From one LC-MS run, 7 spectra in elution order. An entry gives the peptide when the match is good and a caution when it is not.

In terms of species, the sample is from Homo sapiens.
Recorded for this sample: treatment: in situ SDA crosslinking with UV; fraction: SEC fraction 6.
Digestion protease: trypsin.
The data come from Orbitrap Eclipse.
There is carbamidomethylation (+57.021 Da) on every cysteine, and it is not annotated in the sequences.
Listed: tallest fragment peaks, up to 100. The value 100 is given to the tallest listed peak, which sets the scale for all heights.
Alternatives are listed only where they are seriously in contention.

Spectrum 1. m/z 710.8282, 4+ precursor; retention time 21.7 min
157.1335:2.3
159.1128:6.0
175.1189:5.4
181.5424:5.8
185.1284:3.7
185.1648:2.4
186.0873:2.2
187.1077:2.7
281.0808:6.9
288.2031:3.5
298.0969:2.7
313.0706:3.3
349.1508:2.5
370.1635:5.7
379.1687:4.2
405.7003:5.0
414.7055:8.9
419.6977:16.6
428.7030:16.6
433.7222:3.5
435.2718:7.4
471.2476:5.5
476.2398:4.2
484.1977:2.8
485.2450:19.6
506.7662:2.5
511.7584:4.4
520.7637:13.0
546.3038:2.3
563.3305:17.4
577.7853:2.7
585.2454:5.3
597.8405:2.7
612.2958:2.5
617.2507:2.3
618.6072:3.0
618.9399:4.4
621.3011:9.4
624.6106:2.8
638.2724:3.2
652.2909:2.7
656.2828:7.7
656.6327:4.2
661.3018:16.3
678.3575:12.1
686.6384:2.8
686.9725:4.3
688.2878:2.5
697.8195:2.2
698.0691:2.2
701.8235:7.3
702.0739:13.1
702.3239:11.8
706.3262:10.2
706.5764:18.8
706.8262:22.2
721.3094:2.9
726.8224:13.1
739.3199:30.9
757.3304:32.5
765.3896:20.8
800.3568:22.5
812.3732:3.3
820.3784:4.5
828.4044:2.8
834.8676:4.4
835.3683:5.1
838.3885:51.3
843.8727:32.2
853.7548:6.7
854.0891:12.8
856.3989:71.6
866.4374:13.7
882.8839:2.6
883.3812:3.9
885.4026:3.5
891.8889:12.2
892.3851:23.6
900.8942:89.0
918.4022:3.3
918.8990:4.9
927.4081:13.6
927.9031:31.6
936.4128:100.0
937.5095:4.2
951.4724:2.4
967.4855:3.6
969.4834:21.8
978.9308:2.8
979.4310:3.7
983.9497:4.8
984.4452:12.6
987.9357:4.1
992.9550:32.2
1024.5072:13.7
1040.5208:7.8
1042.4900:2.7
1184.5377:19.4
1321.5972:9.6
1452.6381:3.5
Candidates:
* SVCHTATVIANSFMHCGTTSDQFLR (confidence 99%)
Taxon: Homo sapiens; Measured neutral mass: 2839.284 Da; Cleavage: one end was not made by the enzyme
Fragment assignments:
936.4128  y16++
900.8942  y15++
856.3989  b8
838.3885  b8-H2O
757.3304  b7
992.9550  y17++
843.8727  y14++
927.9031  y16-NH3++
739.3199  b7-H2O
892.3851  y15-NH3++
800.3568  y13++
706.8262  precursor-NH3++++ M+1
969.4834  b9
765.3896  y6
485.2450  b9++
1184.5377  y10
706.5764  precursor-NH3++++
563.3305  y4
419.6977  b8-H2O++
428.7030  b8++
661.3018  y11++
1024.5072  y9
866.4374  y7
927.4081  y16-H2O++
726.8224  y12++
520.7637  b10++
984.4452  y17-NH3++
891.8889  y15-H2O++
678.3575  y5
706.3262  precursor-H2O++++
1321.5972  y11
621.3011  b12++
1040.5208  b10
656.2828  b6
435.2718  y3
159.1128  a2
370.1635  b7-H2O++
175.1189  y1
585.2454  b5
835.3683  y14-H2O++ M+1
983.9497  y17-H2O++
820.3784  b15-NH3++
834.8676  y14-H2O++
511.7584  b10-H2O++
476.2398  b9-H2O++
379.1687  b7++
987.9357  b18++
979.4310  b18-NH3++
185.1284  int. IA
967.4855  y8
885.4026  y23+++
433.7222  y7++
288.2031  y2
1452.6381  y12
638.2724  b6-H2O
484.1977  b4
828.4044  a8
978.9308  b18-H2O++
624.6106  y16+++
1042.4900  y18++
298.0969  int. CH
187.1077  b2
652.2909  y11-H2O++
577.7853  b11++
349.1508  int. NSF
612.2958  b12-H2O++
951.4724  b9-H2O
157.1335  int. IA-CO
546.3038  y4-NH3
186.0873  int. AN

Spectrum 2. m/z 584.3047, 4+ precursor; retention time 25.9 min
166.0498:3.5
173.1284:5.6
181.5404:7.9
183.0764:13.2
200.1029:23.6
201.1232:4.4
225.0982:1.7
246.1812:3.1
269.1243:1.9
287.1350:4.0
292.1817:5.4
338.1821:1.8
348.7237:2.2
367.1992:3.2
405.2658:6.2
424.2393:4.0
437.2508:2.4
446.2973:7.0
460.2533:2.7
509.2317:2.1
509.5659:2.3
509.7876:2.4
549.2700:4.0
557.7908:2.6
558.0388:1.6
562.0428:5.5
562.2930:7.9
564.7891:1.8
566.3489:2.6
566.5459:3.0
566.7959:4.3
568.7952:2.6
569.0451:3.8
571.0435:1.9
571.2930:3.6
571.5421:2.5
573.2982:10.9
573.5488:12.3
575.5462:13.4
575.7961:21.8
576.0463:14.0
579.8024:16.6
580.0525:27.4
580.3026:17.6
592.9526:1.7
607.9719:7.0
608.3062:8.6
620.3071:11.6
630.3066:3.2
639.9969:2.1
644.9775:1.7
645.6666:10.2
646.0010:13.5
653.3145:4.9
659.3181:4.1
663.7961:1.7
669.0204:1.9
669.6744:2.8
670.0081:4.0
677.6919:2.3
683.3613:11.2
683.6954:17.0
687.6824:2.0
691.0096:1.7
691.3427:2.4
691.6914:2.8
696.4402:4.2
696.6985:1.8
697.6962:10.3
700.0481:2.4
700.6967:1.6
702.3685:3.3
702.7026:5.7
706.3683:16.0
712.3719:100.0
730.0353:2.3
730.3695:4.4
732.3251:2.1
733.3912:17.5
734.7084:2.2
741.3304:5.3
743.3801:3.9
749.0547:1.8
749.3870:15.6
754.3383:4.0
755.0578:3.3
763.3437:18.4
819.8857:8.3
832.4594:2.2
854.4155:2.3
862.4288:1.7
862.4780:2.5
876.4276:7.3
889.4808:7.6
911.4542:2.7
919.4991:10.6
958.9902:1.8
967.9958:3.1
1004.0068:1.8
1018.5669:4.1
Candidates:
* AQSLLSTDREASIDILHSIVK with a calcium ion in place of two protons (+37.947 Da) (unlocalised) (confidence 90%)
Taxon: Homo sapiens; Measured neutral mass: 2333.190 Da
Fragment assignments:
712.3719  y19+++
580.0525  precursor-NH3++++
200.1029  b2
763.3437  b14++
580.3026  precursor-NH3++++ M+1
683.6954  y18+++ M+1
579.8024  precursor-H2O++++
646.0010  y17+++ M+1
183.0764  b2-NH3
683.3613  y18+++
573.2982  y10-NH3++
645.6666  y17+++
608.3062  y16+++ M+1
819.8857  b15++
876.4276  b16++
446.2973  y4
607.9719  y16+++
405.2658  y7++
173.1284  int. SL-CO
292.1817  y5++
730.3695  b20+++ M+1
201.1232  int. SL
566.7959  y20++++ M+1
696.4402  y6
659.3181  b18+++
754.3383  b14-H2O++
287.1350  b3
755.0578  y20+++
967.9958  y17++
246.1812  y2
566.5459  y20++++
911.4542  y16++
437.2508  int. HSIV
730.0353  b20+++
348.7237  y6++
269.1243  b3-H2O
338.1821  int. LHS
958.9902  y17-H2O++
225.0982  int. HS

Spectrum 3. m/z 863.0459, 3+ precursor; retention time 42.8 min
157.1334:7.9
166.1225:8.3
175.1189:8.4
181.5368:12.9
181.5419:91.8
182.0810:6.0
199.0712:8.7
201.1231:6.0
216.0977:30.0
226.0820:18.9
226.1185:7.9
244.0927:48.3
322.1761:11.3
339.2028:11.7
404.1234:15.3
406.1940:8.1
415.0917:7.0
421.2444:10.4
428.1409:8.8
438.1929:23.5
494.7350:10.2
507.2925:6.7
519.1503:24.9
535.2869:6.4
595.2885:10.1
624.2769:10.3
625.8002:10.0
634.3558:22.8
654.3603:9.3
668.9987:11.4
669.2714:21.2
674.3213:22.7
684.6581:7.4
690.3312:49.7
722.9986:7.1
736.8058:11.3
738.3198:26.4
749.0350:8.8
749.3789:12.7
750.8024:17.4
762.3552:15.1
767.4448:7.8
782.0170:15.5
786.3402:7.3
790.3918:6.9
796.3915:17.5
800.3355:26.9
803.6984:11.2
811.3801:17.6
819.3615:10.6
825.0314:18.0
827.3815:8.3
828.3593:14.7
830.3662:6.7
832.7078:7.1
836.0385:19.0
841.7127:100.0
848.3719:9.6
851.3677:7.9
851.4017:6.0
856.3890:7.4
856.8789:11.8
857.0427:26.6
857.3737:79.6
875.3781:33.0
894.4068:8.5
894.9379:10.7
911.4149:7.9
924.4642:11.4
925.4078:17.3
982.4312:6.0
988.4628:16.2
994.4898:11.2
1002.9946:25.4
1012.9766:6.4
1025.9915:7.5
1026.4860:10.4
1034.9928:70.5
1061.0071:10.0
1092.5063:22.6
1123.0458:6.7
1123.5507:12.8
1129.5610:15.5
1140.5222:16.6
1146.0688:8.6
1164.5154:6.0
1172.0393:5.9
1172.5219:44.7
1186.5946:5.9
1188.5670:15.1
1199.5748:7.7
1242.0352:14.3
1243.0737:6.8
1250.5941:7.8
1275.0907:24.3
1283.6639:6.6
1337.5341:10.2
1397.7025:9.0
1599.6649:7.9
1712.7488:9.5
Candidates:
* NECDPALALLSDYVLHNSNTM(+15.99)R with a calcium ion in place of two protons (+37.947 Da) (unlocalised) (confidence 40%)
Measured neutral mass: 2586.116 Da
Fragment assignments:
841.7127  precursor-CH4SO+++
857.3737  precursor-NH3+++
1034.9928  y18++
244.0927  b2
1172.5219  y20++
875.3781  y7
216.0977  a2
857.0427  precursor-H2O+++
738.3198  y6
1002.9946  y18-CH4SO++
519.1503  b4
438.1929  y7++
674.3213  y6-CH4SO
1092.5063  y19++
226.0820  b2-H2O
825.0314  y21+++
811.3801  y7-CH4SO
925.4078  b16++
1140.5222  y20-CH4SO++
988.4628  y8
782.0170  y20+++
404.1234  b3
924.4642  y8-CH4SO
1026.4860  y18-NH3++
624.2769  y5
1337.5341  b12
494.7350  y8++
625.8002  y10++
1712.7488  b15
894.4068  y15++
175.1189  y1
406.1940  y7-CH4SO++
1599.6649  b14
1250.5941  y10
1025.9915  y18-H2O++
982.4312  b17++
1186.5946  y10-CH4SO

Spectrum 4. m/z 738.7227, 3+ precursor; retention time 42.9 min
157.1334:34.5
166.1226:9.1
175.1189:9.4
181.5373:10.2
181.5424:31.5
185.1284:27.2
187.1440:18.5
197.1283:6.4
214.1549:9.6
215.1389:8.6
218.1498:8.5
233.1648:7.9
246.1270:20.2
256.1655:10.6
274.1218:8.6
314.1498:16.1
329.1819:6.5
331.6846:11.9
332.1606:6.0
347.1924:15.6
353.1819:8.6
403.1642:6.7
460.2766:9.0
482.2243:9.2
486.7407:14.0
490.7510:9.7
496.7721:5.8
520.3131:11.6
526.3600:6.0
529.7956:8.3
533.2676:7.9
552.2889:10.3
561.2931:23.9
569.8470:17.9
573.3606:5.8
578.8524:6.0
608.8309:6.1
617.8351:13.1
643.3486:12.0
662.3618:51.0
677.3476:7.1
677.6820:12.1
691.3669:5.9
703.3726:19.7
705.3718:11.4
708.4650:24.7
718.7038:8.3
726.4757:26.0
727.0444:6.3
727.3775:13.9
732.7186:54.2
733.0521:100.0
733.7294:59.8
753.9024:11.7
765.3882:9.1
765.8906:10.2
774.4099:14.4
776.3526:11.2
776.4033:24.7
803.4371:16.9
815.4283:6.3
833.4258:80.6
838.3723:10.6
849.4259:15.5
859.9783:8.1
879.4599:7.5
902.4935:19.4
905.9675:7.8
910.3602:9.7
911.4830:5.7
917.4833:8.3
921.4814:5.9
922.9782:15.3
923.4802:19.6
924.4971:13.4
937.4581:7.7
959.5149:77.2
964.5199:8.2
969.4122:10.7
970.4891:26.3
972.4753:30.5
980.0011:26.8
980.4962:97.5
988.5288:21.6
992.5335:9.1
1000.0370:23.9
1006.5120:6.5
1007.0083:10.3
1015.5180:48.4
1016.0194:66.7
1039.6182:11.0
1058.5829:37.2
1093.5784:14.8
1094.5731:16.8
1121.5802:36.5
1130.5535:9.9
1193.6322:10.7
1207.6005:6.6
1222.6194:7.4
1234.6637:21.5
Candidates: unknown
Measured neutral mass: 2213.146 Da

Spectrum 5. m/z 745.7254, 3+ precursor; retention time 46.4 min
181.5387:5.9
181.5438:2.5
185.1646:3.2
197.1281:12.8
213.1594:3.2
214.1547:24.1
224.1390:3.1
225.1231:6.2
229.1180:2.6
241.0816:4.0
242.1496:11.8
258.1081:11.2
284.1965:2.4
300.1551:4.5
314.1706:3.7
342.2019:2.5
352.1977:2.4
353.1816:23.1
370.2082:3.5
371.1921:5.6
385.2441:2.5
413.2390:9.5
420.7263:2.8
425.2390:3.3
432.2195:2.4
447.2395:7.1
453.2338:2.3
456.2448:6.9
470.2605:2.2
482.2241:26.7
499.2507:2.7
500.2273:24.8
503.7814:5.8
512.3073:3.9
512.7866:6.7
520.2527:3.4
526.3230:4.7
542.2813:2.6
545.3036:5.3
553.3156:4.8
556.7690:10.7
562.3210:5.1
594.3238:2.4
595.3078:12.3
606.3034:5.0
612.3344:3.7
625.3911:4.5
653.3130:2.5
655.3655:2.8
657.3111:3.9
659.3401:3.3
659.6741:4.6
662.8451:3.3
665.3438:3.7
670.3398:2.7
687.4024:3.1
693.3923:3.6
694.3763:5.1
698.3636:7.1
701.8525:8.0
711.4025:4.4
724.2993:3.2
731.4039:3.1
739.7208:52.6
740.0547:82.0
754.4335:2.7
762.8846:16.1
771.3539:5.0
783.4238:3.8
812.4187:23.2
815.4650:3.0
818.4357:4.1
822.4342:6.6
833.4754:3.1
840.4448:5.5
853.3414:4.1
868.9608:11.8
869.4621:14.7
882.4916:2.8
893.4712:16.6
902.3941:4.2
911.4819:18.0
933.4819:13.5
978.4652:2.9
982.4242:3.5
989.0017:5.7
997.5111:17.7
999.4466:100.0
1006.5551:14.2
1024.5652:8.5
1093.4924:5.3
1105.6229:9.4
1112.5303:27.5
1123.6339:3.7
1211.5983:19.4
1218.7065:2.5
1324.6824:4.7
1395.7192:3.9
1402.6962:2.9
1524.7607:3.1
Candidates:
* QIQELVEAIVLPM(+15.99)NHK(+100.02)EK (confidence 60%)
* QIQELVEAIVLPMNH(+15.99)K(+100.02)EK (confidence 20%)
Taxon: Homo sapiens; Measured neutral mass: 2234.154 Da
Fragment assignments under the best match:
999.4466  y7
740.0547  precursor-NH3+++
739.7208  precursor-H2O+++
1112.5303  y8
482.2241  b4-NH3
500.2273  y7++
214.1547  a2
812.4187  y13++
353.1816  b3-NH3
1211.5983  y9
911.4819  b8
997.5111  y16++
893.4712  b8-H2O
762.8846  y12++
869.4621  y14++ M+1
1006.5551  b9-H2O
933.4819  y15++
595.3078  b5-NH3
242.1496  b2
868.9608  y14++
258.1081  int. QE
556.7690  y8++
413.2390  int. LVEA
1105.6229  b10-H2O
1024.5652  b9
698.3636  y11++
822.4342  b7-H2O
225.1231  b2-NH3
989.0017  y16-NH3++
371.1921  int. IQE
840.4448  b7
694.3763  b6-NH3
606.3034  y9++
1324.6824  y10
300.1551  int. VEA
711.4025  b6
902.3941  y6
853.3414  int. PM(+15.99)NHK(+100.02)E
1395.7192  y11
1123.6339  b10
314.1706  int. EAI
665.3438  y16+++
612.3344  b5
693.3923  b6-H2O
370.2082  b3
982.4242  y7-NH3
662.8451  y10++
185.1646  int. LV-CO
213.1594  int. LV
724.2993  int. PM(+15.99)NHK(+100.02)
1524.7607  y12
224.1390  b2-H2O
499.2507  b4
229.1180  int. VE
342.2019  int. ELV
1218.7065  b11-H2O
284.1965  int. AIV
594.3238  b5-H2O
352.1977  b3-H2O
470.2605  int. QELV

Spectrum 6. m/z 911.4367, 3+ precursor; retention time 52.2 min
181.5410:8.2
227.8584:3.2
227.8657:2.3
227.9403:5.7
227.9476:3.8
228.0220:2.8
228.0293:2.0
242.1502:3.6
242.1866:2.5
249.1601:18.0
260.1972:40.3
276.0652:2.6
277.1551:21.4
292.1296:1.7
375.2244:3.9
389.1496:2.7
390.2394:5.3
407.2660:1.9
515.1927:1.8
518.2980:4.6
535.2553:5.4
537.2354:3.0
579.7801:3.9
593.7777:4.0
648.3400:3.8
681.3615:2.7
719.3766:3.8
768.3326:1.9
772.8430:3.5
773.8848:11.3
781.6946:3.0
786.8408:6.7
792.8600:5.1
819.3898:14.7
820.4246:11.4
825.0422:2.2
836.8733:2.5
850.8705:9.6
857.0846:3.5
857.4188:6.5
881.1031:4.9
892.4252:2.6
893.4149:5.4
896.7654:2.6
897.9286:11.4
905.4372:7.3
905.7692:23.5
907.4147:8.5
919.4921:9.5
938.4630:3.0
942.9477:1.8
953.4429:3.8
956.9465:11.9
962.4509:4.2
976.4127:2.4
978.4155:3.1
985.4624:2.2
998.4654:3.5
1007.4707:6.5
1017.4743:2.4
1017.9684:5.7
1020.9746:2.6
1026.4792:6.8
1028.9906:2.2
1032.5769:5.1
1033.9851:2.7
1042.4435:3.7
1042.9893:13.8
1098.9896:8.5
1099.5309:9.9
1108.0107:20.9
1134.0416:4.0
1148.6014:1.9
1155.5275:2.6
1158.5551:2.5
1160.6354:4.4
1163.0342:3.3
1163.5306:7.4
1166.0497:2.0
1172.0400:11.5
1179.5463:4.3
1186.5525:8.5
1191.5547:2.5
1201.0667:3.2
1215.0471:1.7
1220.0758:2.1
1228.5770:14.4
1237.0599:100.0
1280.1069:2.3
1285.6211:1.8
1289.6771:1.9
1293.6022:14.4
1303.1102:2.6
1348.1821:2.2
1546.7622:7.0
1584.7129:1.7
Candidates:
* YLLQYQEPIPCEQLVTALCDIK and a calcium ion in place of two protons (+37.947 Da), position not fixed by the fragments (confidence 90%)
Taxon: Homo sapiens; Measured neutral mass: 2731.288 Da
Fragment assignments:
260.1972  y2
905.7692  precursor-NH3+++
277.1551  b2
1108.0107  y18++
249.1601  a2
819.3898  y20+++
1228.5770  y20++
1172.0400  y19++
820.4246  y7
773.8848  y13++
919.4921  y8
1186.5525  b9
1163.5306  y19-NH3++
905.4372  precursor-H2O+++
1546.7622  y13
1026.4792  y17++
857.4188  y21+++ M+1
1017.9684  y17-NH3++
535.2553  y4
390.2394  b3
1032.5769  y9
518.2980  b4
1160.6354  y10
962.4509  y16++
375.2244  y3
719.3766  y6
953.4429  y16-H2O++
648.3400  y5
242.1502  int. LQ
857.0846  y21+++
1163.0342  y19-H2O++
781.6946  y19+++
681.3615  b5
389.1496  int. LCD
276.0652  int. CD
242.1866  y2-H2O
1158.5551  a9
1017.4743  y17-H2O++
976.4127  b7
1220.0758  y20-NH3++
1289.6771  y11
515.1927  int. PCEQ
292.1296  int. QY

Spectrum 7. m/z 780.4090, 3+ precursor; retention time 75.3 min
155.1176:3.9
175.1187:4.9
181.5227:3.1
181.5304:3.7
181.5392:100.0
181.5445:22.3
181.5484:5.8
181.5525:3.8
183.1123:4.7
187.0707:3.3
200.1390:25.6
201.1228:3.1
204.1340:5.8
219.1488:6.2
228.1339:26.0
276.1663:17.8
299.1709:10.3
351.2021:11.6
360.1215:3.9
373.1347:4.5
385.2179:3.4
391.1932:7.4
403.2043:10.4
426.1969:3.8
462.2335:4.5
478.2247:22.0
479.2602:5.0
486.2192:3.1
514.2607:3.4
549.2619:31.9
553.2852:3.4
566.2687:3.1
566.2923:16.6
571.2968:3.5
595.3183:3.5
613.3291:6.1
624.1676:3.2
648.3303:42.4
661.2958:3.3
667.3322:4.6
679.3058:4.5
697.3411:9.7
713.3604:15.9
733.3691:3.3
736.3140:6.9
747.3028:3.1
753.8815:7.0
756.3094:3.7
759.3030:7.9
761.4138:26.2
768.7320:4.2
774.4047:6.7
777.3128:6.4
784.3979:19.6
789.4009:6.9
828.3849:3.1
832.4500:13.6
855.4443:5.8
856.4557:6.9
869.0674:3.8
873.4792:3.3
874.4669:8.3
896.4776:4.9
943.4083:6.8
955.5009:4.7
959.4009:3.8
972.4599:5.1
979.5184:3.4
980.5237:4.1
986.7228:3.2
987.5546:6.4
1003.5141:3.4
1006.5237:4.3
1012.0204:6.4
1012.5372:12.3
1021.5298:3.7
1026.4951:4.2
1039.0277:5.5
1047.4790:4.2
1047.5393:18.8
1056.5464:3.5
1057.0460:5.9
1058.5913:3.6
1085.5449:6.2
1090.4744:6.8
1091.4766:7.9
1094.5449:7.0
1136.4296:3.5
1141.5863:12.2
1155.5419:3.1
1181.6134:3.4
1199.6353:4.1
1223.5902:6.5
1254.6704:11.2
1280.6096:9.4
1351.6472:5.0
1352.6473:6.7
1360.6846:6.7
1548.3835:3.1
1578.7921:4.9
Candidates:
* AGVSFSGHRLELLAAYEEVIR with a sodium ion in place of a proton (+21.982 Da) (unlocalised) (confidence 90%)
Taxon: Homo sapiens; Measured neutral mass: 2338.205 Da
Fragment assignments:
549.2619  b6
228.1339  b3
200.1390  a3
478.2247  y8-NH3++
1047.5393  y18-H2O++
1012.5372  b10
1141.5863  b11
1254.6704  b12
774.4047  precursor-H2O+++
1085.5449  y9
1057.0460  y18++ M+1
972.4599  y8
175.1187  y1
667.3322  y5
462.2335  b5
1026.4951  b19++
571.2968  b11++
1056.5464  y18++
1181.6134  y10-NH3